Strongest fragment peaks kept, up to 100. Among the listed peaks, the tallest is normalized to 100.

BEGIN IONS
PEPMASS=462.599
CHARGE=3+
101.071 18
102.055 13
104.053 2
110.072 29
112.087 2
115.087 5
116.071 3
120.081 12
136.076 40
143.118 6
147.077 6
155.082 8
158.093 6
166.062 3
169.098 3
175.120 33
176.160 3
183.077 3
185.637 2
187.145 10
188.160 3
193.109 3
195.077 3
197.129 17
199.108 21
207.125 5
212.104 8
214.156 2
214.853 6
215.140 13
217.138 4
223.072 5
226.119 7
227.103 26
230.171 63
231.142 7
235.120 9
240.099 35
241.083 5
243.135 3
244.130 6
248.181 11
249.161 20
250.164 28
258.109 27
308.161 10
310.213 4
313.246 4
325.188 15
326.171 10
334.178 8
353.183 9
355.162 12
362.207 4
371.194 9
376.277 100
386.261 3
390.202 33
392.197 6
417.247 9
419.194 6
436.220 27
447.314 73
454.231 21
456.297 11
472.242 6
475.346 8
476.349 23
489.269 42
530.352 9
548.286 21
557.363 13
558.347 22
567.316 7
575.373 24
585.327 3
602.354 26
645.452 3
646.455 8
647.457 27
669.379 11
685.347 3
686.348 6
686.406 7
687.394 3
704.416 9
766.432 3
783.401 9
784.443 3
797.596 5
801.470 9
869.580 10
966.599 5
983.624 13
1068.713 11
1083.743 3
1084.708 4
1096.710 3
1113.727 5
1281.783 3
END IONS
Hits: {"EQITLPEQAK(+229.16)": "confident"}
Share of listed intensity explained: 38%
Source protein: UBX domain-containing protein 7 (UBXN7, O94888)
Position in protein: 425-434
Neutral mass: 1384.775 Da
Residues whose order the peaks leave open: E1-Q2
Identified fragments:
m/z 101.071: imm. Q
m/z 102.055: a1
m/z 230.171: whole tag
m/z 240.099: b2-18
m/z 241.083: b2-17
m/z 258.109: b2
m/z 353.183: b3-18
m/z 355.162: int. PEQ
m/z 371.194: b3
m/z 376.277: y1
m/z 447.314: y2
m/z 454.231: b4-18
m/z 472.242: b4
m/z 557.363: y3-18
m/z 558.347: y3-17
m/z 567.316: b5-18
m/z 575.373: y3
m/z 585.327: b5
m/z 686.406: y4-18
m/z 687.394: y4-17
m/z 704.416: y4
m/z 784.443: y5-17
m/z 801.470: y5

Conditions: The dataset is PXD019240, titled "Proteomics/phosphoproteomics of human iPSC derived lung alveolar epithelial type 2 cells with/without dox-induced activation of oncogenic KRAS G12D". The biological material was derived from Homo sapiens. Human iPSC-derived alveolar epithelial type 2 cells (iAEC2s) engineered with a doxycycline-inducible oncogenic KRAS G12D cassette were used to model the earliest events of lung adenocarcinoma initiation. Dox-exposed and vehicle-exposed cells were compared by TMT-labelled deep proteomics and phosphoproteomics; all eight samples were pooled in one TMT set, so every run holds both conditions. The sample: strain: iPSC line with NKX2-1 GFP and SFTPC tdTomato reporters; material: iPSC-derived alveolar epithelial type 2 cells; genotype: doxycycline-inducible KRAS G12D in AAVS1; extract: whole proteome; tmt mix: doxycycline vs vehicle. Proteins were cut into peptides with trypsin. The peptides were measured on Q Exactive HF-X. These are deconvoluted peaks, so an ion of higher charge, the precursor included, can appear at its 1+ m/z.